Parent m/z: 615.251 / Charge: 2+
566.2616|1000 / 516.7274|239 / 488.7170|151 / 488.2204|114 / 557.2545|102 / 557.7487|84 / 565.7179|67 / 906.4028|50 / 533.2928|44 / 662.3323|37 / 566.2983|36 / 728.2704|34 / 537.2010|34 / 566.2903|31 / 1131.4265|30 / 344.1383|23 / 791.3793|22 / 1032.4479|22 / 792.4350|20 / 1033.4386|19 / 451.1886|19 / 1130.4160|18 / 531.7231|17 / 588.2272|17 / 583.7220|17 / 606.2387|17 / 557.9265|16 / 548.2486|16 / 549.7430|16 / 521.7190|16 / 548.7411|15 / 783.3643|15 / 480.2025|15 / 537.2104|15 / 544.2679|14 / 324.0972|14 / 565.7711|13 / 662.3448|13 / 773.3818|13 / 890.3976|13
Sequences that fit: {"VGS(ph)DEEEEKK": 0.99}
Modifications: phosphorylation on S3; Chemical formula: C46H77N12O25P; Calculated monoisotopic mass: 1228.4860 Da; Cleavages seen: 6 of 9; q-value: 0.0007; Observed mass: 1228.487 Da
Fragment matches: {"y4": 533.2928, "y5 +E": 662.3323, "y6 +E": 791.3793, "y7 +D": 906.4028, "y8++ +S(ph)": 537.2010, "y9 +G": 1130.4160, "y9++": 565.7179, "b3 +VGS(ph)": 324.0972, "y6-H2O": 773.3818, "y8-H3PO4++": 488.2204, "y9-H3PO4": 1032.4479, "y9-H3PO4++": 516.7274, "b7-H3PO4": 728.2704, "parent-H3PO4++": 566.2616, "parent-H2O++": 606.2387}

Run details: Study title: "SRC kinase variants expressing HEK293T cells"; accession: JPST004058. Taxon: Homo sapiens. Experimental condition: strain: HEK293T; material: cell lysate; extract: TiO2 phosphopeptide enrichment. The enzyme used for digestion was trypsin.